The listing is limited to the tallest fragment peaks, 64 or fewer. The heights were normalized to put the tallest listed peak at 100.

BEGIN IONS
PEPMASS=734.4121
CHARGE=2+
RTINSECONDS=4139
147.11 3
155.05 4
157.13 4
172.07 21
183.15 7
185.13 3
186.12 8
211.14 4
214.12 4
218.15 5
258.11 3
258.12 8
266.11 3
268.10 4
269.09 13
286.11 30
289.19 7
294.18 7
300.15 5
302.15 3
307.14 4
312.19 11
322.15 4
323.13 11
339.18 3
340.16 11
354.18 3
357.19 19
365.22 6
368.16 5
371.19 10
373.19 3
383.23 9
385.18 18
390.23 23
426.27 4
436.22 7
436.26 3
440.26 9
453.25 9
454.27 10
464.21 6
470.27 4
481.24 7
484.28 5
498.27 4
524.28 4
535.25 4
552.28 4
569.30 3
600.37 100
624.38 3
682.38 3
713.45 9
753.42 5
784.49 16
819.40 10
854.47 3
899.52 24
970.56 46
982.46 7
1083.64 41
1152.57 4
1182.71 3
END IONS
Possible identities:
  GNNVLADAIPITAAK: 0.99
Theoretical neutral mass: 1466.8093 Da
Intensity explained: 78%
Backbone bonds with an ion: 12 of 14
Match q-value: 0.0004
Protein match: Nebulin (Neb, A0A571BF58)
Residues: 1302-1316
Organism: Mus musculus
Measured neutral mass: 1466.810 Da
Fragment ions:
| m/z | ion |
|---|---|
| 147.11 | y1 |
| 155.05 | b2-NH3 |
| 157.13 | int(LA-CO) |
| 172.07 | b2 |
| 183.15 | int(IP-CO) |
| 185.13 | int(LA) |
| 186.12 | int(NV-CO) |
| 211.14 | int(IP) |
| 214.12 | int(NV) |
| 218.15 | y2 |
| 258.11 | int(ADA) |
| 258.12 | a3 |
| 268.10 | b3-H2O |
| 269.09 | b3-NH3 |
| 286.11 | b3 |
| 289.19 | y3 |
| 294.18 | int(PIT-H2O) |
| 300.15 | int(LAD) |
| 312.19 | int(PIT) |
| 357.19 | a4 |
| 368.16 | b4-NH3 |
| 371.19 | int(LADA) |
| 383.23 | int(PITA) |
| 385.18 | b4 |
| 390.23 | y4 |
| 454.27 | int(PITAA) |
| 470.27 | a5 |
| 481.24 | b5-NH3 |
| 498.27 | b5 |
| 552.28 | b6-NH3 |
| 600.37 | y6 |
| 713.45 | y7 |
| 784.49 | y8 |
| 899.52 | y9 |
| 970.56 | y10 |
| 1083.64 | y11 |
| 1182.71 | y12 |

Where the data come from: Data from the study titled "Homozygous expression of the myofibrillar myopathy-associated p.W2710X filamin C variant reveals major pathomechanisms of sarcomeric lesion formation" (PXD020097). The sample material stems from Mus musculus. Sample conditions: material: soleus muscle fiber sarcoplasm, laser-microdissected; extract: tryptic digest. enzyme=trypsin. The instrument was Q Exactive.